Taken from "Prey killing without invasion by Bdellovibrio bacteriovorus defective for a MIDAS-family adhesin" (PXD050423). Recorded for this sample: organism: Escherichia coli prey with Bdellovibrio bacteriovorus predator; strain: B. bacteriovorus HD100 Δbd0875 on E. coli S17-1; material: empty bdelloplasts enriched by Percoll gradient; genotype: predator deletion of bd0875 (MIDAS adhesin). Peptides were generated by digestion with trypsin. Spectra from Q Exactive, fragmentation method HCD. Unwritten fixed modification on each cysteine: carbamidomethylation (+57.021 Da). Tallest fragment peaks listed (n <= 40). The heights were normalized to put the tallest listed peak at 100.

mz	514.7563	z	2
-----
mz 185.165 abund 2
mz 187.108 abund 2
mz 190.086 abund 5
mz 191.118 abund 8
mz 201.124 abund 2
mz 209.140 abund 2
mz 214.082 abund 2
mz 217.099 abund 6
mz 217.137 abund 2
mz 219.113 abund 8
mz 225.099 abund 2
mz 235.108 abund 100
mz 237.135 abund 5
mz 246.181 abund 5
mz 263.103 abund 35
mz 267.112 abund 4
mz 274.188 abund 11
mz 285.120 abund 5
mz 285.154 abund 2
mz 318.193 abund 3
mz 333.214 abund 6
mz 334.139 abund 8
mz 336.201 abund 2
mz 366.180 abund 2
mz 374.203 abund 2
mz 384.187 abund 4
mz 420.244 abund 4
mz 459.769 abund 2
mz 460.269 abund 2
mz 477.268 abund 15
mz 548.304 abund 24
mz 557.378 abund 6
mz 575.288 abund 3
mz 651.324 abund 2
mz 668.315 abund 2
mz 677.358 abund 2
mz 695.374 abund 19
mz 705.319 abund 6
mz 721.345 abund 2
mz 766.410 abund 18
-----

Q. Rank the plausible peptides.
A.
1) DFAFAGSSVK, near certain

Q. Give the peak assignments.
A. 246.181 y2 +VK, 333.214 y3 +S, 420.244 y4 +S, 477.268 y5 +G, 548.304 y6 +A, 695.374 y7 +F, 766.410 y8 +A, 263.103 b2 +DF, 334.139 b3 +A, 677.358 y7-H2O, 235.108 a2, 187.108 internal SV, 191.118 internal FA-CO, 219.113 internal FA, 366.180 internal FAF

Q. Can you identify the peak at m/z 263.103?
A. Identity of m/z 263.103: b2 - the first 2 residues (DF), charge 1+.